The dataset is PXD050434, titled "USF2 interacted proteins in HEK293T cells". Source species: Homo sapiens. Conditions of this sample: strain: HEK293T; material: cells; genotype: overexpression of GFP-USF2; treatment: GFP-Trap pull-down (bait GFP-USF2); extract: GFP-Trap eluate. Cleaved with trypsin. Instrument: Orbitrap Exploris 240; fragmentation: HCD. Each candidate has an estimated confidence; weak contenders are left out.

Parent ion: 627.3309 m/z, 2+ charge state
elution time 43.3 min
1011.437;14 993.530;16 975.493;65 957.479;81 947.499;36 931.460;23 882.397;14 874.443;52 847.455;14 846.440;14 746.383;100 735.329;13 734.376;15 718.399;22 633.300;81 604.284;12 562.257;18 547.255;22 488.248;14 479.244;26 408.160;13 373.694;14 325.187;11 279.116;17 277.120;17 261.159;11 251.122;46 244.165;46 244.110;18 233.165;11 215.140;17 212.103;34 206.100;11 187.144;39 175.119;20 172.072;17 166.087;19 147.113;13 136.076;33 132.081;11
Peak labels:
- y1, 166.09
- int TI-CO, 187.14
- int TI, 215.14
- y2-H2O, 261.16
- int FE, 277.12
- b6++, 373.69
- b8-H2O++, 479.24
- b8++, 488.25
- b4, 562.26
- b5, 633.30
- b6, 746.38
- b7, 874.44
- a8, 947.50
- b8-H2O, 957.48
- b8, 975.49
Peptide: RFEEALQTIF (0.99)
Modifications: none; Chemical formula: C58H88N14O17; Calculated monoisotopic mass: 1252.6452 Da; Explained intensity: 55%; Cleavages seen: 6 of 9; Organism: Homo sapiens; Precursor neutral mass: 1252.647 Da; Specificity: one end was not made by the enzyme